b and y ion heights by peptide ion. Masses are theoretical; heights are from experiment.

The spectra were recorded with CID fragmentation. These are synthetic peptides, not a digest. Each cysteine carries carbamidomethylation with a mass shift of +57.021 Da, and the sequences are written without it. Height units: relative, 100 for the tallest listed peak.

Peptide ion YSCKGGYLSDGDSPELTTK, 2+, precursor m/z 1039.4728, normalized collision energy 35
> 349.208 9.0 y3
> 411.133 4.0 b3
> 462.292 12.0 y4
> 474.238 1.0 y9++
> 539.228 6.0 b4
> 566.242 3.0 b10++
> 591.335 3.0 y5
> 596.250 6.0 b5
> 652.267 2.0 b12++
> 653.271 8.0 b6
> 688.388 27.0 y6
> 775.420 100.0 y7
> 808.830 2.0 b15++
> 816.334 23.0 b7
> 834.410 18.0 y16++
> 865.372 2.0 b16++
> 890.447 5.0 y8
> 914.425 27.0 y17++
> 915.896 5.0 b17++
> 929.419 39.0 b8
> 947.468 99.0 y9
> 957.941 12.0 y18++
> 966.420 6.0 b18++
> 1016.451 16.0 b9
> 1062.495 21.0 y10
> 1131.478 78.0 b10
> 1149.527 64.0 y11
> 1188.499 3.0 b11
> 1262.611 44.0 y12
> 1303.526 76.0 b12
> 1390.558 20.0 b13
> 1425.674 14.0 y13
> 1482.696 19.0 y14
> 1539.717 61.0 y15
> 1616.653 14.0 b15
> 1667.812 4.0 y16
> 1729.737 13.0 b16
> 1830.785 6.0 b17

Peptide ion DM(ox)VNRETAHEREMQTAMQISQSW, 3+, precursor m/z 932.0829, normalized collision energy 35
> 292.129 6.0 y2
> 420.188 2.0 y3
> 507.220 6.0 y4
> 535.738 2.0 b9++
> 600.259 3.0 b10++
> 620.304 4.0 y5
> 678.310 2.0 b11++
> 742.831 4.0 b12++
> 748.362 6.0 y6
> 761.325 2.0 b6
> 798.369 3.0 y13++
> 808.351 6.0 b13++
> 862.372 3.0 b7
> 872.380 22.0 b14++
> 879.403 7.0 y7
> 922.904 4.0 b15++
> 950.440 2.0 y8
> 958.423 27.0 b16++
> 966.938 2.0 y16++
> 1017.462 1.0 y17++
> 1023.943 40.0 b17++
> 1051.488 3.0 y9
> 1070.468 1.0 b9
> 1087.972 59.0 b18++
> 1144.514 100.0 b19++
> 1179.546 16.0 y10
> 1188.031 18.0 b20++
> 1199.511 1.0 b10
> 1252.060 33.0 b21++
> 1295.576 5.0 b22++

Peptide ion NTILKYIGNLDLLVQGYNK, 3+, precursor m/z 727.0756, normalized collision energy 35
> 216.098 2.0 b2
> 261.156 11.0 y2
> 329.182 6.0 b3
> 411.229 3.0 y7++
> 423.758 1.0 b7++
> 424.219 14.0 y3
> 442.266 6.0 b4
> 467.771 5.0 y8++
> 481.241 74.0 y4
> 509.290 2.0 b9++
> 525.285 2.0 y9++
> 565.832 9.0 b10++
> 570.361 5.0 b5
> 581.827 2.0 y10++
> 609.299 60.0 y5
> 623.346 30.0 b11++
> 638.848 2.0 y11++
> 667.359 7.0 y12++
> 679.888 52.0 b12++
> 708.367 100.0 y6
> 733.424 4.0 b6
> 736.430 35.0 b13++
> 785.964 64.0 b14++
> 805.433 5.0 y14++
> 821.452 40.0 y7
> 846.508 17.0 b7
> 849.993 72.0 b15++
> 869.480 13.0 y15++
> 878.504 33.0 b16++
> 903.530 9.0 b8
> 926.022 30.0 y16++
> 934.536 14.0 y8
> 960.035 50.0 b17++
> 982.564 32.0 y17++
> 1017.573 43.0 b9
> 1033.088 3.0 y18++
> 1049.563 16.0 y9
> 1130.657 5.0 b10
> 1162.647 2.0 y10
> 1245.684 9.0 b11
> 1333.711 1.0 y12
> 1358.768 7.0 b12
> 1471.852 3.0 b13
> 1570.920 2.0 b14

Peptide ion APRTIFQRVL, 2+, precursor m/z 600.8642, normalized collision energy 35
> 325.198 2.0 b3
> 387.271 4.0 y3
> 407.732 2.0 b7++
> 438.769 4.0 y7++
> 485.783 28.0 b8++
> 515.330 2.0 y4
> 516.819 9.0 y8++
> 535.317 100.0 b9++
> 539.330 3.0 b5
> 565.346 5.0 y9++
> 662.398 4.0 y5
> 686.398 4.0 b6
> 775.482 4.0 y6
> 814.457 3.0 b7
> 876.530 8.0 y7